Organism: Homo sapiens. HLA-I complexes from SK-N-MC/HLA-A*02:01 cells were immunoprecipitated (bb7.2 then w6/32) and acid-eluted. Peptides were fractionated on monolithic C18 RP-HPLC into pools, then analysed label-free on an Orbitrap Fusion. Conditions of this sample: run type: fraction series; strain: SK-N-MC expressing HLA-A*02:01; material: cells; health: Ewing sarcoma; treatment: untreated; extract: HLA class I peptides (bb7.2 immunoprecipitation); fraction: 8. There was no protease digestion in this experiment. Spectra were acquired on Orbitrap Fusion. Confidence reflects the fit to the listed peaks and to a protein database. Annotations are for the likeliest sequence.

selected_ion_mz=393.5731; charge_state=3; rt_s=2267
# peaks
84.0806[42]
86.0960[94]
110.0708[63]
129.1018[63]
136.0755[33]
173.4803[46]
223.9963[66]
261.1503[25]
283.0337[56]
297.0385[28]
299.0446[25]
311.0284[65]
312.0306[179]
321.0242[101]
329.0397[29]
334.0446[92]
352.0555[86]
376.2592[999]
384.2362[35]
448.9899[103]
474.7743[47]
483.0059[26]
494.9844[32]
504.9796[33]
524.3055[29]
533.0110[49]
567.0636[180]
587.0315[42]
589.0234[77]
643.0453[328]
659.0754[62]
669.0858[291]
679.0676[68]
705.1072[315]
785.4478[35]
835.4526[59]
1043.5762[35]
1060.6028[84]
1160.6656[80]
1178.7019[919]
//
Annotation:
- b3, 384.2362
- b4^2, 261.1503
- b7, 835.4526
- b8^2, 474.7743
- b9^2, 524.3055
- p, 1178.7019
- immonium K-NH3, 84.0806
- immonium L/I, 86.0960
- immonium H, 110.0708
Candidate sequences:
1. RLNHEGKIVL (90%)
Formula: C52H91N17O14
Error: +3.7 ppm
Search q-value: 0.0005
Protein: UPF0669 protein C6orf120 (C6orf120, Q7Z4R8)
Position in protein: 58-67
Taxon: Homo sapiens
Observed mass: 1177.697 Da
Stretches of unproven order: R1-N3, E5-K7